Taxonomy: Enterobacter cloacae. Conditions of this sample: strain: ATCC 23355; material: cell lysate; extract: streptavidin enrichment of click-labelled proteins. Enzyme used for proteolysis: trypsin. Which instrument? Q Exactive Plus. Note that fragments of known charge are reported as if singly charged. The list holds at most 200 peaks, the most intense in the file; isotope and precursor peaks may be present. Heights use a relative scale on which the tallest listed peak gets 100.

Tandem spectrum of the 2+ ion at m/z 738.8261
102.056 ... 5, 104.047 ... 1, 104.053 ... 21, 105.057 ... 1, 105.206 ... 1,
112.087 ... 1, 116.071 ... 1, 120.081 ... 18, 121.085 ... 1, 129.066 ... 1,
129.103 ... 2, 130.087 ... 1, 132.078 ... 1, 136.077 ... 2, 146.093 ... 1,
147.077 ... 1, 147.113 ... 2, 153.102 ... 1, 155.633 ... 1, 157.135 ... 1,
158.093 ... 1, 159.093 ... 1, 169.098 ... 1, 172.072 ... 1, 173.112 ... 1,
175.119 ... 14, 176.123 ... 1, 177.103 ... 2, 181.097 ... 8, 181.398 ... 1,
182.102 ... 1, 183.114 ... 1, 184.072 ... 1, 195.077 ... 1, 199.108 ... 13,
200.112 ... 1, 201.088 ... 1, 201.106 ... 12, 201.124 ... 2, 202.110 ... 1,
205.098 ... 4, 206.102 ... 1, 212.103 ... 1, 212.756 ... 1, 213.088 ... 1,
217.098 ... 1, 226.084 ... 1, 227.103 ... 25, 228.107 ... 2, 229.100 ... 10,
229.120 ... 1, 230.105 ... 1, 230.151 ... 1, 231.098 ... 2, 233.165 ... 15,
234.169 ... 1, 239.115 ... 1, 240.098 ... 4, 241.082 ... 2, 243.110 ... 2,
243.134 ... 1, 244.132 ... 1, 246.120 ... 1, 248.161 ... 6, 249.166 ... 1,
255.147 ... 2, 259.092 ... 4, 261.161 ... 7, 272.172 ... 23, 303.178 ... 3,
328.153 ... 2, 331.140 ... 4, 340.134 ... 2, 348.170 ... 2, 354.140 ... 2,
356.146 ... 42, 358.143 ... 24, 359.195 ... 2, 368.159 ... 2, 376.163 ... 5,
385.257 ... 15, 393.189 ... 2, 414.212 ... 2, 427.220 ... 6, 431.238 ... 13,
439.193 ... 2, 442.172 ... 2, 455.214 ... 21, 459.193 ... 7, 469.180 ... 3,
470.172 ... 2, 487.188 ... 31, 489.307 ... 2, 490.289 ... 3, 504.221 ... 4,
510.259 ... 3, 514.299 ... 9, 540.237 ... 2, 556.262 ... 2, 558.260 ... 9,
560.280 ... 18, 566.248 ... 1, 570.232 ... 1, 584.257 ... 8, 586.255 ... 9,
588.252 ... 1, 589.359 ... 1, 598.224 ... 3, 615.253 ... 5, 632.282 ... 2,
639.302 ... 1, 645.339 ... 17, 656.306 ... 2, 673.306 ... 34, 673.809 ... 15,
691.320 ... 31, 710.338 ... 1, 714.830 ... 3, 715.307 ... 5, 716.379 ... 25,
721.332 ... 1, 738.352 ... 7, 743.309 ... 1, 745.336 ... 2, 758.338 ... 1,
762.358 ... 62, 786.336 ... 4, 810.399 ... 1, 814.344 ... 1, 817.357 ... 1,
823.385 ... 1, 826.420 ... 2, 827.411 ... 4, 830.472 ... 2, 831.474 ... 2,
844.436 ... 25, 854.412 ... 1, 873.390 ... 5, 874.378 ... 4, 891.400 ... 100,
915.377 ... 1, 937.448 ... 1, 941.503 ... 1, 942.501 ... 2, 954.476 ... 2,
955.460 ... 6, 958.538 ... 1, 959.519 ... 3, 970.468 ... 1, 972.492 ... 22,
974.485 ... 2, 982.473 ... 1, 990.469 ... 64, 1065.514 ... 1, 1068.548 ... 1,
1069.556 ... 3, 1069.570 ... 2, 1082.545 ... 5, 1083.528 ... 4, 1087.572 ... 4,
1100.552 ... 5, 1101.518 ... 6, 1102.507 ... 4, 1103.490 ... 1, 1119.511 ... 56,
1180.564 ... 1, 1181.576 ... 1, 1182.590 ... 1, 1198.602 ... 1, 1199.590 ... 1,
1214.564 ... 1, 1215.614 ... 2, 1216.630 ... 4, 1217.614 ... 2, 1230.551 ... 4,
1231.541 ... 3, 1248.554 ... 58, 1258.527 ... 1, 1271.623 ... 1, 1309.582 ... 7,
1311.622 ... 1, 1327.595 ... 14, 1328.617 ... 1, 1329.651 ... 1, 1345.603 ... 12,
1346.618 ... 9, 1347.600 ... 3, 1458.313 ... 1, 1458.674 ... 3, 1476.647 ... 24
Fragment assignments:
175.119  y1
303.178  y2
431.238  y3
560.280  y4
691.320  y5
762.358  y6
891.400  y7
990.469  y8
1119.511  y9
1248.554  y10
1345.603  y11
673.306  y11 2+
229.100  b2
358.143  b3
487.188  b4
586.255  b5
786.336  b7
158.093  y1-NH3
414.212  y3-NH3
745.336  y6-NH3
873.390  y7-H2O
874.378  y7-NH3
1230.551  y10-H2O
1327.595  y11-H2O
340.134  b3-H2O
469.180  b4-H2O
201.106  a2
459.193  a4
558.260  a5
758.338  a7
1476.647  parent
199.108  internal PE-CO
201.088  internal EA
201.124  internal EV-CO
227.103  internal PE
229.120  internal EV
231.098  internal EE-CO
241.082  internal EE-H2O
259.092  internal EE
356.146  internal PEE
455.214  internal PEEV
584.257  internal PEEVE
102.056  immonium E
104.053  immonium M
112.087  immonium R-NH3
105.057  immonium M isotope
176.123  y1 isotope
200.112  internal PE-CO isotope
202.110  a2 isotope
228.107  internal PE isotope
230.105  b2 isotope
673.809  y11 2+ isotope
1346.618  y11 isotope
Sequence: MPEEVEAMEQQR
Confidence: very strong, 99%
Molecular formula: C59H97N17O23S2; Intensity explained: 66%; Bonds covered: 11 of 11; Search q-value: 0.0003; Protein match: Protein translocase subunit SecA (secA, A0A6S5JML9); Neutral mass: 1475.638 Da